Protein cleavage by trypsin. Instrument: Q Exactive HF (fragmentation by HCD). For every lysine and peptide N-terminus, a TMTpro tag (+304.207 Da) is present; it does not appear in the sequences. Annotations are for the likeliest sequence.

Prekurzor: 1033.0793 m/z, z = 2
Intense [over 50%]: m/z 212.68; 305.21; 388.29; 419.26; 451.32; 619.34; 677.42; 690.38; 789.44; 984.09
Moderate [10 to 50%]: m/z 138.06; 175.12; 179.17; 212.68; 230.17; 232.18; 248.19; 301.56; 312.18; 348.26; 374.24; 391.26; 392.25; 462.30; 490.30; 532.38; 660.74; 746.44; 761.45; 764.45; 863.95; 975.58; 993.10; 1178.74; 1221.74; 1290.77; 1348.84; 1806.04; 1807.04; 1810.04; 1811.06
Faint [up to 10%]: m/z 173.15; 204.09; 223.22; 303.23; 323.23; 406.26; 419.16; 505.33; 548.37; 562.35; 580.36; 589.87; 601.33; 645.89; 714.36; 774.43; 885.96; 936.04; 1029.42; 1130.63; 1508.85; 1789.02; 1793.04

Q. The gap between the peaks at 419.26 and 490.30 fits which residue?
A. Observed 71.04, residue mass 71.04, matched to alanine (A).

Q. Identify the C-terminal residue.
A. K, that is, lysine.

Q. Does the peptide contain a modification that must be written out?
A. Yes. Modification list: phosphorylation on S7.

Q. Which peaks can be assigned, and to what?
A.
  305.21 cleaved tag
  391.26 a1+
  419.26 b1+
  451.32 y1+
  462.30 a2+
  490.30 b2+
  532.38 internal VK
  562.35 y2-H2O+
  580.36 y2+
  589.87 y5-H3PO4++
  601.33 b3-H2O+
  619.34 b3+
  645.89 b7-H3PO4++
  677.42 y3+
  690.38 b4+
  746.44 y4-H3PO4+
  761.45 a5+
  789.44 b5+
  984.09 prec-H3PO4++
  1178.74 y5-H3PO4+
  1221.74 b6+
  1290.77 b7-H3PO4+
  1348.84 y7-H3PO4+

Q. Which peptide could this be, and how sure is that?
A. NAEAVKS[+79.9663]PEK
Conf.: almost certain, 99%

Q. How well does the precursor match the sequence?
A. Calc. m/z 1033.0792, error +0.1 ppm.